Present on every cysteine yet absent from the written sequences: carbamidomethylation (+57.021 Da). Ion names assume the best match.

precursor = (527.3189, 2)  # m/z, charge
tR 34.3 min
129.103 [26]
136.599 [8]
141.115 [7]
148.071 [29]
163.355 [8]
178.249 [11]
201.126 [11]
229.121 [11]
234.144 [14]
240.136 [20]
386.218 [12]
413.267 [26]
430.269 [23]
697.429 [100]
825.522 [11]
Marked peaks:
- 234.144: y2
- 430.269: y4
- 697.429: y7
- 825.522: y8
- 413.267: y8++
- 229.121: b2
- 129.103: y1-H2O
- 201.126: a2
Candidate: VEKPVAPVSK, 0.90
Mods: none; Theoretical neutral mass: 1052.6230 Da; Mass error: +0.2 ppm; Explained intensity: 70%; Cleavages seen: 4 of 9; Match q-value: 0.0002; Organism: Caenorhabditis elegans; Neutral mass: 1052.623 Da; Stretches of unproven order: V1-E2, P4-A6, P7-V8, S9-K10

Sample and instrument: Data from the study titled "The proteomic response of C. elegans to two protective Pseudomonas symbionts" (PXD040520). The specimen is from Caenorhabditis elegans. Cleavage enzyme: trypsin. The instrument in this experiment was Orbitrap Fusion Lumos; ions were fragmented by HCD.